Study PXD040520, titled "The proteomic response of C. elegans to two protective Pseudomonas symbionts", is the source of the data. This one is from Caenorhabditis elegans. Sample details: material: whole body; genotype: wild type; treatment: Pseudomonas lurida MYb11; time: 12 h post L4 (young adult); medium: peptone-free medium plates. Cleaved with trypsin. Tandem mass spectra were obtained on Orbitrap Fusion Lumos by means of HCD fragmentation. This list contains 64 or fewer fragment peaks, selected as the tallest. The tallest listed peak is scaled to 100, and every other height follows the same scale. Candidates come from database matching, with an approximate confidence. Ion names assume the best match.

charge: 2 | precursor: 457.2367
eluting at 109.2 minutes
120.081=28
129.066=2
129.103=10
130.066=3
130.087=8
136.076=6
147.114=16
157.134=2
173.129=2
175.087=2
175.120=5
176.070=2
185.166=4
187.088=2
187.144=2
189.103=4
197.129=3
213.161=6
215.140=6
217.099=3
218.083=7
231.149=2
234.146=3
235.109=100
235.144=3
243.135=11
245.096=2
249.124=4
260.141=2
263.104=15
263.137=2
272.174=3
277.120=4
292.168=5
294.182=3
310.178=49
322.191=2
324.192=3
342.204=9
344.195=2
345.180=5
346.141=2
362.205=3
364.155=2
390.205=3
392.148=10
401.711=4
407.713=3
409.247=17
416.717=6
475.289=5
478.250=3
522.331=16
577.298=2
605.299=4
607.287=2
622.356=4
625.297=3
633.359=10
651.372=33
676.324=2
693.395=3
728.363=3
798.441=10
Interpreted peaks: 147.114 y1, 310.178 y2, 409.247 y3, 522.331 y4, 651.372 y5, 798.441 y6, 263.104 b2, 392.148 b3, 129.103 y1-H2O, 130.087 y1-NH3, 292.168 y2-H2O, 633.359 y5-H2O, 245.096 b2-H2O, 235.109 a2, 364.155 a3, 185.166 IV-CO internal, 213.161 IV internal, 215.140 EI-CO internal, 243.135 EI internal, 249.124 FE-CO internal, 277.120 FE internal, 324.192 EIV-H2O internal, 342.204 EIV internal, 390.205 FEI internal, 120.081 Imm-F, 136.076 Imm-Y
Best candidate: N[+0.9840]FEIVYK
Reliability: very strong, 99%
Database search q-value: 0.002
Observed mass: 912.459 Da